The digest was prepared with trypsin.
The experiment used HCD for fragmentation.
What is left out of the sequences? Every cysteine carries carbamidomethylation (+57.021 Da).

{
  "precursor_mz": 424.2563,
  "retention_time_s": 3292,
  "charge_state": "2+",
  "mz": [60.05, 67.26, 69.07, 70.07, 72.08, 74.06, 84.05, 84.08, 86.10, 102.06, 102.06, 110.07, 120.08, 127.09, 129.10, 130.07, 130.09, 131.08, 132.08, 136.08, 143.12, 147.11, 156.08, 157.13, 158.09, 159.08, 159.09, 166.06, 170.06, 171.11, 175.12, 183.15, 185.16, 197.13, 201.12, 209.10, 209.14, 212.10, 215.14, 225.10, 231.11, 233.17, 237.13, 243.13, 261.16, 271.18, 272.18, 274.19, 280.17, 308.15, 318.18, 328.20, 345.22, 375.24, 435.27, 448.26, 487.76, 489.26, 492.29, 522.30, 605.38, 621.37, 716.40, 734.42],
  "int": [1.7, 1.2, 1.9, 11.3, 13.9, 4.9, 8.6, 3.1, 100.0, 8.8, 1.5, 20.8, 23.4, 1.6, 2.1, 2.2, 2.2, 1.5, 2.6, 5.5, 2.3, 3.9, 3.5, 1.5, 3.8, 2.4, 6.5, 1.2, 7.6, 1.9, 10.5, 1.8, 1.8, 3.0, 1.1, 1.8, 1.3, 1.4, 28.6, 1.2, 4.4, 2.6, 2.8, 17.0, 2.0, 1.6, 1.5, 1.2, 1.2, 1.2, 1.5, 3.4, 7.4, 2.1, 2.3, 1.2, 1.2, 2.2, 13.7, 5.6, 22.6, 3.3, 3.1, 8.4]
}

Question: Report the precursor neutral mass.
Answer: First m/z − 1.00728, then × 2: 846.498 Da.

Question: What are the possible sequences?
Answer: LELFGLR [confident, 99%]

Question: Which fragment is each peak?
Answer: imm(E-H2O) 84.05 | imm(L/I) 86.10 | imm(E) 102.06 | imm(F) 120.08 | int. GL-CO 143.12 | y1-NH3 158.09 | int. GL 171.11 | y1 175.12 | a2 215.14 | int. LF-CO 233.17 | b2 243.13 | int. LF 261.16 | y2-NH3 271.18 | int. LFG 318.18 | y3-NH3 328.20 | y3 345.22 | y4 492.29 | y5 605.38 | y6-H2O 716.40 | y6 734.42

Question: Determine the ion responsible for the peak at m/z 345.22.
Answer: The signal at m/z 345.22 is annotated y3: the last 3 residues (GLR), charge 1+.

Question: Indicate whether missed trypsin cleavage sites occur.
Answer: The peptide contains none.

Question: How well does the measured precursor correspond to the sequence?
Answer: Using the theoretical m/z of 424.2554, one obtains an error of +2.0 ppm.